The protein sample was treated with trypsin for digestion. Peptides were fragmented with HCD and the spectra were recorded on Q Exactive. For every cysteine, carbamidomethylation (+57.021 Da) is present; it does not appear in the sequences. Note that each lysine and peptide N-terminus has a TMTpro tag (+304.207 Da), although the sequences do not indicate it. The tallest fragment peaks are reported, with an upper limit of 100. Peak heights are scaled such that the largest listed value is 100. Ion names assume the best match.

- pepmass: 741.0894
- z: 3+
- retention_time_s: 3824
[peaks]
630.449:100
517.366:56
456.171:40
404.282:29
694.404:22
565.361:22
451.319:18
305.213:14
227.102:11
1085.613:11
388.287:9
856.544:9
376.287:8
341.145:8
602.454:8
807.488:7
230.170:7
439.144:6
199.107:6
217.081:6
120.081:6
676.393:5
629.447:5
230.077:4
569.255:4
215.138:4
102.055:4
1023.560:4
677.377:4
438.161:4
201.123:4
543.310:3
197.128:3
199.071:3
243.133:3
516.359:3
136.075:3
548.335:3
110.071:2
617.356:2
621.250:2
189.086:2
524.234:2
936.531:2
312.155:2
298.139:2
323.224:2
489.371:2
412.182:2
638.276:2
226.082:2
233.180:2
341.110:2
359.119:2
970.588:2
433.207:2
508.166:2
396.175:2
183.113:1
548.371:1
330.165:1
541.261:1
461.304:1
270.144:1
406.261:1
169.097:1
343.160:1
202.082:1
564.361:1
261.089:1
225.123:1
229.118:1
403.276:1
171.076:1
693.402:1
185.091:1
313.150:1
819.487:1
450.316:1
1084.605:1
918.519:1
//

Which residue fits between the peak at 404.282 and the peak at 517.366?
Between the peaks lies a gap of 113.084, matching leucine or isoleucine (L/I), for which the residue mass is 113.084.

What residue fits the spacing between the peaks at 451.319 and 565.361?
The gap is 114.042, which matches asparagine (N), residue mass 114.043.

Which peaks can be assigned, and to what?
b3 630.449
b2 517.366
PEND internal 456.171
b1 404.282
y3 694.404
y2 565.361
y1 451.319
whole tag 305.213
PE internal 227.102
b7 1085.613
b5 856.544
a1 376.287
PEN internal 341.145
a3 602.454
y4 807.488
PE-CO internal 199.107
SE internal 217.081
y3-H2O 676.393
ND internal 230.077
PENDL internal 569.255
EI-CO internal 215.138
imm E 102.055
y6 1023.560
y3-NH3 677.377
LS internal 201.123
SE-H2O internal 199.071
EI internal 243.133
y2-NH3 548.335
SE-CO internal 189.086
y5 936.531
LSE-H2O internal 312.155
a2 489.371
END-H2O internal 341.110
END internal 359.119
b6 970.588
LS-H2O internal 183.113
LSE internal 330.165
NDL internal 343.160
ND-CO internal 202.082
EI-H2O internal 225.123
DL internal 229.118
y5-H2O 918.519

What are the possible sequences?
VLLPENDLSEIENK
Match confidence: almost certain